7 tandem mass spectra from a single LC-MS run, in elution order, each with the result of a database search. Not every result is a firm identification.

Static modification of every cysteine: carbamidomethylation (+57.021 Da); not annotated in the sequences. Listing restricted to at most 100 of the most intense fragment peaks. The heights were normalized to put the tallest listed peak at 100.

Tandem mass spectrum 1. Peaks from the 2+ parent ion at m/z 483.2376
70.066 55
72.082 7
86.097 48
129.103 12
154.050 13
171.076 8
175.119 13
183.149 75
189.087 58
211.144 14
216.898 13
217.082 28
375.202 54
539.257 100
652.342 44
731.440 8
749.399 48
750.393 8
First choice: SEPIYNSR (probable, 85%); else something else (outside chance, 15%)
Molecular formula: C41H64N12O15; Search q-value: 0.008; Order not shown by the fragments: S1-E2, Y5-S7
Explained peaks:
m/z 70.066: immonium P
m/z 86.097: immonium L/I
m/z 175.119: y1
m/z 183.149: int. PI-CO
m/z 189.087: a2
m/z 211.144: int. PI
m/z 217.082: b2
m/z 375.202: y6++
m/z 539.257: y4
m/z 652.342: y5
m/z 749.399: y6

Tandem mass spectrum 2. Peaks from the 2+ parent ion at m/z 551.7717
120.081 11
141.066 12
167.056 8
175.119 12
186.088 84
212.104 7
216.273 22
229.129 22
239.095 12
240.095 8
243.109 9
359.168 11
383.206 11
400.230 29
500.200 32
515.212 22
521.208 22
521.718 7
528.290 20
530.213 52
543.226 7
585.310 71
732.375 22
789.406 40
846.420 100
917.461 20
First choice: GGAAGGFGGAPQR (secure, 99%)
Molecular formula: C46H71N17O15; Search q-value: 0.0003; Order not shown by the fragments: G1-A3, G9-A10, P11-Q12
Explained peaks:
m/z 120.081: immonium F
m/z 175.119: y1
m/z 186.088: b3
m/z 383.206: y3-NH3
m/z 400.230: y3
m/z 528.290: y5
m/z 585.310: y6
m/z 732.375: y7
m/z 789.406: y8
m/z 846.420: y9
m/z 917.461: y10

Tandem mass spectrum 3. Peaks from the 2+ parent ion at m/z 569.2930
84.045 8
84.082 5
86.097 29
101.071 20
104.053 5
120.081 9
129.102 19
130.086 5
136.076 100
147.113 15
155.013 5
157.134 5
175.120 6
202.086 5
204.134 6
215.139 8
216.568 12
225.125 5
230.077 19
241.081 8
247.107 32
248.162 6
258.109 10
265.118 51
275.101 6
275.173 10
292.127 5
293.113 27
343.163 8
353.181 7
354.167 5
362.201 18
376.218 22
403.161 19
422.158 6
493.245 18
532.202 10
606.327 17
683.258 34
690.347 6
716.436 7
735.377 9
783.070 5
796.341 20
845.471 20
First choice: YEELQVTAGK (probable, 85%); else something else (outside chance, 15%)
Molecular formula: C50H80N12O18; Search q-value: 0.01; Order not shown by the fragments: Y1-E2, L4-V6
Explained peaks:
m/z 84.045: immonium E-H2O
m/z 84.082: immonium K-NH3
m/z 86.097: immonium L/I
m/z 101.071: immonium Q
m/z 129.102: y1-H2O
m/z 130.086: y1-NH3
m/z 136.076: immonium Y
m/z 147.113: y1
m/z 204.134: y2
m/z 265.118: a2
m/z 275.101: b2-H2O
m/z 275.173: y3
m/z 293.113: b2
m/z 376.218: y4
m/z 422.158: b3
m/z 716.436: y7
m/z 845.471: y8

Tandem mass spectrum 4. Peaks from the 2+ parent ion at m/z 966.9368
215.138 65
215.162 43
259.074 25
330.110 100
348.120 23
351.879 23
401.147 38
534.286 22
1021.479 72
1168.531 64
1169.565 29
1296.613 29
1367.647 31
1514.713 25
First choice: EM(+15.99)AAFAQFGSDLDASTQK (probable, 90%)
Molecular formula: C82H125N21O31S; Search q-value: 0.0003; Order not shown by the fragments: E1-A3, G9-D13, A14-K18
Explained peaks:
m/z 259.074: b2-H2O
m/z 330.110: b3-H2O
m/z 348.120: b3
m/z 401.147: b4-H2O
m/z 534.286: y5
m/z 1021.479: y10
m/z 1168.531: y11
m/z 1296.613: y12
m/z 1367.647: y13
m/z 1514.713: y14

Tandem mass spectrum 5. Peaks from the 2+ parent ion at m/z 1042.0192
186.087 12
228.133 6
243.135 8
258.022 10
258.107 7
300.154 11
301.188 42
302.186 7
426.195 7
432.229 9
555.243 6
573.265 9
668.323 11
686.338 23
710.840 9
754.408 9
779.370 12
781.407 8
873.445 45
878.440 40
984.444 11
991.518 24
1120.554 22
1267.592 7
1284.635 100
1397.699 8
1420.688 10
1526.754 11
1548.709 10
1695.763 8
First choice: SGLGELELPANEPGSSIMPGK (probable, 90%)
Molecular formula: C89H147N23O32S; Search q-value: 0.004; Order not shown by the fragments: S1-L6, P9-E12, P13-I17, P19-K21
Explained peaks:
m/z 186.087: int. AN
m/z 228.133: int. GLG
m/z 243.135: int. EL
m/z 300.154: int. LGE
m/z 301.188: y3
m/z 426.195: b5-H2O
m/z 432.229: y4
m/z 668.323: b7-H2O
m/z 686.338: b7
m/z 781.407: b8-H2O
m/z 873.445: y9
m/z 1267.592: y13-NH3
m/z 1284.635: y13
m/z 1526.754: y15

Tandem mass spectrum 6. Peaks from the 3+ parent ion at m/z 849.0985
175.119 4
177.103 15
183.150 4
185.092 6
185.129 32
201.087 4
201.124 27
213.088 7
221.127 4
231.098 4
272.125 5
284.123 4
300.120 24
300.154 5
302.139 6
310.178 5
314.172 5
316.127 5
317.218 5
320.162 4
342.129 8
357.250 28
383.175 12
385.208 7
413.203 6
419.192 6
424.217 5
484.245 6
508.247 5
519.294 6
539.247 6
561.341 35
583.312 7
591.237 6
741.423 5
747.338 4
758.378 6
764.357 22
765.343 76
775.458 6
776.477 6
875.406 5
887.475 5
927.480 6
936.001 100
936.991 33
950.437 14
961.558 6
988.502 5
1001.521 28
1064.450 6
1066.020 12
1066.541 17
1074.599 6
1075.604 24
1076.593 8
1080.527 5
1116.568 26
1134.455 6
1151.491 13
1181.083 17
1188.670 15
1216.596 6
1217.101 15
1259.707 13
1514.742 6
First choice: IAETEMPGLMALRDEFGAQQPLK (probable, 90%)
Molecular formula: C111H181N29O35S2; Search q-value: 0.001; Order not shown by the fragments: G8-F16, G17-Q20, P21-K23
Explained peaks:
m/z 185.129: b2
m/z 314.172: b3
m/z 357.250: y3
m/z 741.423: y7
m/z 887.475: y16++
m/z 927.480: y17-NH3++
m/z 936.001: y17++
m/z 1001.521: y18++
m/z 1066.020: y19++
m/z 1116.568: y20++
m/z 1181.083: y21++
m/z 1216.596: y22++
m/z 1217.101: y22++ isotope

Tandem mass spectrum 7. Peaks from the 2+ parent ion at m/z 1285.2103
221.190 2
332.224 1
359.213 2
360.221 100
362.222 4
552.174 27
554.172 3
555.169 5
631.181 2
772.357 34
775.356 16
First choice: unidentified

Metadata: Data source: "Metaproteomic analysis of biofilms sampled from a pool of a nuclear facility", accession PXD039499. Experimental condition: organism: biofilm bacterial community (Sphingomonas, Caulobacter, Acidovorax); material: biofilm scraped from pool wall; setting: storage pool for radioactive materials in a nuclear facility. Digestion enzyme: trypsin. The measurements were made on Q Exactive HF.